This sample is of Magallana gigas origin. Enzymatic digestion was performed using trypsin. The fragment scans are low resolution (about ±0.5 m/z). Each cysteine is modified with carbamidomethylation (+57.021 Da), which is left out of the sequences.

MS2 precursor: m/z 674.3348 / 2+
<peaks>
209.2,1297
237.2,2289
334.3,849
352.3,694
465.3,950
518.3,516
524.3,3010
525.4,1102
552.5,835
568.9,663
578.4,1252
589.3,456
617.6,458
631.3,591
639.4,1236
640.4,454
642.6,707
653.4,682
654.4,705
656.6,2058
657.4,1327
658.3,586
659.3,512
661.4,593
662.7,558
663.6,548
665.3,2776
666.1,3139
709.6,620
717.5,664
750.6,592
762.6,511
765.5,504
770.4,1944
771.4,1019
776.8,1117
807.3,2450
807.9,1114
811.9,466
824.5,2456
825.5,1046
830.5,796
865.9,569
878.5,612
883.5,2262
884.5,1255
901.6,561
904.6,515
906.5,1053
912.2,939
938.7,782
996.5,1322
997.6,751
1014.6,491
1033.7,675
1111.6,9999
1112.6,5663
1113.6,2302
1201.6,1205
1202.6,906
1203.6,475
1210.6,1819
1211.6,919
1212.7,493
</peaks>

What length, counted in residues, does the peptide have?
Residues: 11.

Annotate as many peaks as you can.
209.2: a2; 237.2: b2; 334.3: b3-H2O; 352.3: b3; 465.3: b4; 524.3: y4; 525.4: y4 isotope; 578.4: b5; 639.4: y5; 640.4: y5 isotope; 665.3: precursor-H2O 2+; 770.4: y6; 771.4: y6 isotope; 824.5: b7; 825.5: b7 isotope; 883.5: y7; 884.5: y7 isotope; 996.5: y8; 997.6: y8 isotope; 1111.6: y9; 1112.6: y9 isotope; 1201.6: b10; 1202.6: b10 isotope; 1210.6: y10; 1211.6: y10 isotope

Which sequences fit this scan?
1) HVDILMDTFEK (confidence 99%)

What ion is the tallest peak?
Peak m/z 1111.6 -> y9: the last 9 residues (DILMDTFEK), charge 1+.

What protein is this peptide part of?
(S)-3-amino-2-methylpropionate transaminase (CGI_10025808, K1QXS3), residues 426 to 436 (shared; other genes: 1).

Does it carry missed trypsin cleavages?
None were missed.